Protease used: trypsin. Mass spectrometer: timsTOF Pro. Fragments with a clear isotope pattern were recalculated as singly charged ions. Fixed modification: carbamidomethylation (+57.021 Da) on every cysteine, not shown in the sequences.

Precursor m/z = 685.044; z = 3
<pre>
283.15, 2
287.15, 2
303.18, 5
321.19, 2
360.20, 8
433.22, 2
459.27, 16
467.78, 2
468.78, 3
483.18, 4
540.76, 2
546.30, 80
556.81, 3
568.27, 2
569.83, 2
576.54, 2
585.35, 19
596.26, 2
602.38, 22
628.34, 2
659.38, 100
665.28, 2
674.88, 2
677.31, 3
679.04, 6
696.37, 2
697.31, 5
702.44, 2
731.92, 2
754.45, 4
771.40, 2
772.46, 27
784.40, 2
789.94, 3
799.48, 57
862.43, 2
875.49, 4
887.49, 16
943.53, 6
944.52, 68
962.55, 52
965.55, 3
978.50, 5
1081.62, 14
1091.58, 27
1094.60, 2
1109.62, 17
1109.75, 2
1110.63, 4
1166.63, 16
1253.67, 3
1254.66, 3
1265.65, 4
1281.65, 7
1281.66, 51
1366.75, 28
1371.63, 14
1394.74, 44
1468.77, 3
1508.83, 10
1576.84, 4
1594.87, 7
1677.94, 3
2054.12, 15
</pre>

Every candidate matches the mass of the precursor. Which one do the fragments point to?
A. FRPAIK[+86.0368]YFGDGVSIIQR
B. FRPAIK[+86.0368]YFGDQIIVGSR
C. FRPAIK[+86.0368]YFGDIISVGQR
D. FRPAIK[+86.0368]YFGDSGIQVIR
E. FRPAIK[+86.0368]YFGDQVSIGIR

Option: C; peptide: FRPAIK[+86.0368]YFGDIISVGQR.

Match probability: 0.90
Peak assignments:
287.15 b2-NH3
303.18 y2
321.19 y6-H2O++
360.20 y3
459.27 y4
483.18 internal YFGD
546.30 y5
585.35 b5
659.38 y6
679.04 parent-H2O+++
772.46 y7
799.48 b6
875.49 y15++
887.49 y8
944.52 y9
962.55 b7
1081.62 a8
1091.58 y10
1109.62 b8
1166.63 b9
1253.67 a10
1254.66 y11
1281.66 b10
1366.75 a11
1394.74 b11
1468.77 y12
1576.84 b13-H2O
1594.87 b13